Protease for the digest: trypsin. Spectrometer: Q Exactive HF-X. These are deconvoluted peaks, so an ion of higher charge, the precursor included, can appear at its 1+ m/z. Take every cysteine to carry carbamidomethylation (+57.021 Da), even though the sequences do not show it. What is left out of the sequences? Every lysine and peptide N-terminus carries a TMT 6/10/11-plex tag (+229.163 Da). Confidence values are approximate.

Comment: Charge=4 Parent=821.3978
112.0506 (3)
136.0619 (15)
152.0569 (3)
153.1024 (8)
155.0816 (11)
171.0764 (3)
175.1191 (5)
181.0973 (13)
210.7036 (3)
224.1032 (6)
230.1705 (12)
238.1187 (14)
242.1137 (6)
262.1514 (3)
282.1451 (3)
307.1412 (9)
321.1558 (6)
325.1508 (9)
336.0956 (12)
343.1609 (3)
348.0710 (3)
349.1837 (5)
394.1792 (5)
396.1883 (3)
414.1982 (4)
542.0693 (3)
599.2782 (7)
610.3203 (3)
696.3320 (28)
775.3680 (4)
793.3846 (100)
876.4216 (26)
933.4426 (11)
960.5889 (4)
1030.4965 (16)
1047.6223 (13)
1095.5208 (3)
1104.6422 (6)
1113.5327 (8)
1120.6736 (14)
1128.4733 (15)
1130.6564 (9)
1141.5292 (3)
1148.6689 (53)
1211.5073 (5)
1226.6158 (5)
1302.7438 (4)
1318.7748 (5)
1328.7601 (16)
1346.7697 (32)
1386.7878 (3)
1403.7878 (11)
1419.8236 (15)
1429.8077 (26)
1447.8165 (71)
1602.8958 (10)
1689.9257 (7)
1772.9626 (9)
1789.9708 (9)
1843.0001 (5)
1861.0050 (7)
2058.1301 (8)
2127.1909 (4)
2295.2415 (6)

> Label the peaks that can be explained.
155.08 is int. PG, 175.12 is y1, 224.10 is int. PGS-H2O, 230.17 is intact tag, 242.11 is int. PGS, 262.15 is y2, 282.15 is int. PPS, 336.10 is int. T(+79.97)PG, 343.16 is int. TPGS, 349.18 is y3, 414.20 is int. PGSTA, 599.28 is y5, 696.33 is y6, 775.37 is y7-H2O, 793.38 is y7, 876.42 is y8-H3PO4, 933.44 is y9-H3PO4, 960.59 is b6, 1030.50 is y10-H3PO4, 1047.62 is b7, 1120.67 is a8, 1128.47 is y10, 1130.66 is b8-H2O, 1148.67 is b8, 1211.51 is y11-H3PO4, 1318.77 is a10, 1328.76 is b10-H2O, 1346.77 is b10, 1419.82 is a11, 1429.81 is b11-H2O, 1447.82 is b11, 1789.97 is b15, 1843.00 is b16-H2O, 1861.01 is b16

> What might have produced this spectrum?
AGKSGTSTPTTPGSTAIT(+79.97)PGT(+79.97)PPSYSSR, 98%